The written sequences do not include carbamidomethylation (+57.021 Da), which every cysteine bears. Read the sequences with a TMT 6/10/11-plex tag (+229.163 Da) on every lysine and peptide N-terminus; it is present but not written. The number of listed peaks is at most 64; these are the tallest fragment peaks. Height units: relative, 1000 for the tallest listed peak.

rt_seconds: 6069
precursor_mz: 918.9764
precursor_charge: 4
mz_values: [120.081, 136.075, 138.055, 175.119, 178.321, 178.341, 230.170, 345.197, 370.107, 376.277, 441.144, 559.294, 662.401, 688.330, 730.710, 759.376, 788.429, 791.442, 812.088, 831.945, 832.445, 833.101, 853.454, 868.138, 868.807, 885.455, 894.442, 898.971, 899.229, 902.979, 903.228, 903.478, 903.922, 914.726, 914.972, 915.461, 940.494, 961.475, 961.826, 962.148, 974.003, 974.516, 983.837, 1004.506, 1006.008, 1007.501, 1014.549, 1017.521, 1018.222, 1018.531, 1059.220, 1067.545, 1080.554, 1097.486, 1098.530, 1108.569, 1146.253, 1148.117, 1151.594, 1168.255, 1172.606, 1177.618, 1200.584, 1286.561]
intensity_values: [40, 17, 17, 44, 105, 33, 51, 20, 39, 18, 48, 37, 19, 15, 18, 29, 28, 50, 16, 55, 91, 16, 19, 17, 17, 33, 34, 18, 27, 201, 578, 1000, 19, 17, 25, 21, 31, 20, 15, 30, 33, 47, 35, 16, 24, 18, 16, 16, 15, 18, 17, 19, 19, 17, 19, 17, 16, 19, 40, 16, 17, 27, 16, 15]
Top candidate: DVDEAYM[Oxidation]NKVELESRLEGLTDEINFLR
Confidence: 0.90
PTMs: oxidation on M7
Molecular formula: C154[13C]8H260N38[15N]2O54S
Theoretical neutral mass: 3671.8758 Da
Explained intensity: 71%
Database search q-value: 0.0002
Species: Homo sapiens
Precursor neutral mass: 3671.876 Da
Order not fixed by the main ion series: V2-D3, Y6-M7, N8-V10, E11-E13, R15-E17, G18-L19, T20-D21, I23-L26
Identified fragments:
120.08: immonium F
136.08: immonium Y
175.12: y1
230.17: tag ion
345.20: b1
559.29: b3
662.40: y5
688.33: b4
759.38: b5
788.43: y13++
791.44: y6
831.95: y14++
832.45: y14++ 13C
868.81: y20+++
902.98: p-CH4SO++++
903.23: p-CH4SO++++ 13C
903.48: p-CH4SO++++ 13C2
914.73: p-NH3++++
914.97: p-NH3++++ 13C
961.48: b21+++
1004.51: b22+++
1006.01: b13++
1007.50: y8
1017.52: y17++
1177.62: y10

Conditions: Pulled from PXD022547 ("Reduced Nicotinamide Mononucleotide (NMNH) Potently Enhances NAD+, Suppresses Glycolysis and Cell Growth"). Sample species: Homo sapiens. Proteolytic enzyme: trypsin. Fragmentation by HCD; spectra measured on Orbitrap Fusion Lumos.